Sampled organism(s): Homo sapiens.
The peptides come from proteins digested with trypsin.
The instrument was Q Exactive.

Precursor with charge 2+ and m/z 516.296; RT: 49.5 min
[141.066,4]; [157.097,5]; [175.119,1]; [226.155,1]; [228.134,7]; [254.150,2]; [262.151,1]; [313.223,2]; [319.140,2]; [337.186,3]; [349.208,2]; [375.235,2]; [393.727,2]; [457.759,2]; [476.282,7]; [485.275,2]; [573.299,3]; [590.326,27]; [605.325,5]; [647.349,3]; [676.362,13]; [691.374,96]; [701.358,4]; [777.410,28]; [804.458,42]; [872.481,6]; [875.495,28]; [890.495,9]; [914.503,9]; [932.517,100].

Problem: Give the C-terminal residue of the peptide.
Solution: Arginine [R].

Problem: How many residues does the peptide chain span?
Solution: Residues: 10.

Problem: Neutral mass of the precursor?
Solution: The expression (m/z − 1.00728) × 2 evaluates to 1030.577 Da.

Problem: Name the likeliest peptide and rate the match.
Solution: VGALTNTLSR, 0.99

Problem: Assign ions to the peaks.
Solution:
m/z 175.12: y1 +R
m/z 262.15: y2 +S
m/z 375.24: y3 +L
m/z 476.28: y4 +T
m/z 590.33: y5 +N
m/z 691.37: y6 +T
m/z 804.46: y7 +L
m/z 875.50: y8 +A
m/z 932.52: y9 +G
m/z 157.10: b2 +VG
m/z 228.13: b3 +A
m/z 573.30: y5-NH3
m/z 337.19: y6-H2O 2+
m/z 393.73: y7-H2O 2+
m/z 914.50: y9-H2O
m/z 457.76: y9-H2O 2+

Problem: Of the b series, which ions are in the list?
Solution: b2 and b3.

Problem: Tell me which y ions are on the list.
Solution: y1, y2, y3, y4, y5, y6, y7, y8 and y9.

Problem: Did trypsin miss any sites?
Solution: None present.

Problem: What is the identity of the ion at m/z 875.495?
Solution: The ion y8 gives the peak at m/z 875.495; it corresponds to the last 8 residues (ALTNTLSR), charge 1+.